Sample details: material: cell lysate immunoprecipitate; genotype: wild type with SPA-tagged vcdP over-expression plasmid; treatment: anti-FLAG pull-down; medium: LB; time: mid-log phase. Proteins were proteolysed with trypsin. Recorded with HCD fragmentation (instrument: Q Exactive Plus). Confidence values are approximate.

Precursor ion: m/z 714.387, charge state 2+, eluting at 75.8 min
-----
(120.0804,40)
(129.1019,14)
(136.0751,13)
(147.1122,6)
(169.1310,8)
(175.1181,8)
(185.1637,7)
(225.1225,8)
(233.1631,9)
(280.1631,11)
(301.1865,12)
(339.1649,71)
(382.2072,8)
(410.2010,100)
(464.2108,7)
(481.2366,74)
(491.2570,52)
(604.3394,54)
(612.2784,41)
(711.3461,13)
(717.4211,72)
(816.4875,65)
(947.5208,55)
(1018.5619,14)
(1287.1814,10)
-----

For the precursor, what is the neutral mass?
(m/z − 1.00728) × 2 = 1426.759 Da.

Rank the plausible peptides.
[-17.0265]-QLNAAMVILGTTGR
Estimated confidence: confident, 99%
Not ruled out: nothing close

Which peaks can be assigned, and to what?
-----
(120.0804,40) none
(129.1019,14) none
(136.0751,13) none
(147.1122,6) none
(169.1310,8) none
(175.1181,8) y1
(185.1637,7) none
(225.1225,8) b2
(233.1631,9) none
(280.1631,11) none
(301.1865,12) none
(339.1649,71) b3
(382.2072,8) a4
(410.2010,100) b4
(464.2108,7) b5-NH3
(481.2366,74) b5
(491.2570,52) y5
(604.3394,54) y6
(612.2784,41) b6
(711.3461,13) b7
(717.4211,72) y7
(816.4875,65) y8
(947.5208,55) y9
(1018.5619,14) y10
(1287.1814,10) none
-----

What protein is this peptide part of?
UspA domain-containing protein (VC_1433, Q9KS28), residues 261 to 274.